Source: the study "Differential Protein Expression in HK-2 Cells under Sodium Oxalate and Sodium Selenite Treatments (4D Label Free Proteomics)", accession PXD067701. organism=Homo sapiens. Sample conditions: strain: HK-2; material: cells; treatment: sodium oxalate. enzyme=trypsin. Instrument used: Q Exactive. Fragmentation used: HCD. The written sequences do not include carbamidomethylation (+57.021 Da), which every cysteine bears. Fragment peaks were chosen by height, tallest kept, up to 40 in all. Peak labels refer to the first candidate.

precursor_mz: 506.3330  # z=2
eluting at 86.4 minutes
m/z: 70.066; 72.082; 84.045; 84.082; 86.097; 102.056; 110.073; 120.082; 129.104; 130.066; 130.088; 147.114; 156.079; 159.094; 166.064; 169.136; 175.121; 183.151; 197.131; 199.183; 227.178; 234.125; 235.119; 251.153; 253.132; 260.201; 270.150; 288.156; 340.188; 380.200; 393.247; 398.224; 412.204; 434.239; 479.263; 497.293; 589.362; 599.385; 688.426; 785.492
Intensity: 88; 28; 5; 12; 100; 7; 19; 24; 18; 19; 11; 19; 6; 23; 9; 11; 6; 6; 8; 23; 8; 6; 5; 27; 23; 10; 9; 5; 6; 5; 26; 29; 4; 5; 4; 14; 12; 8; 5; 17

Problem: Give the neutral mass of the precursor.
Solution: The value is 1010.651 Da, the product of (m/z − 1.00728) and 2.

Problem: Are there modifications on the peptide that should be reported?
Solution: None.

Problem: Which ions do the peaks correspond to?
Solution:
mz,ion
86.097,immonium L/I
70.066,immonium P
72.082,immonium V
393.247,y7++
199.183,a2+
147.114,y1+
129.104,y1-H2O+
785.492,y7+
84.082,immonium K-NH3
589.362,y5+
169.136,internal PV-CO
130.088,y1-NH3+
260.201,y2+
197.131,internal PV
227.178,b2+
102.056,immonium E
84.045,immonium E-H2O
688.426,y6+

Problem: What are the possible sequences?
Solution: LLPVLESLK (99%)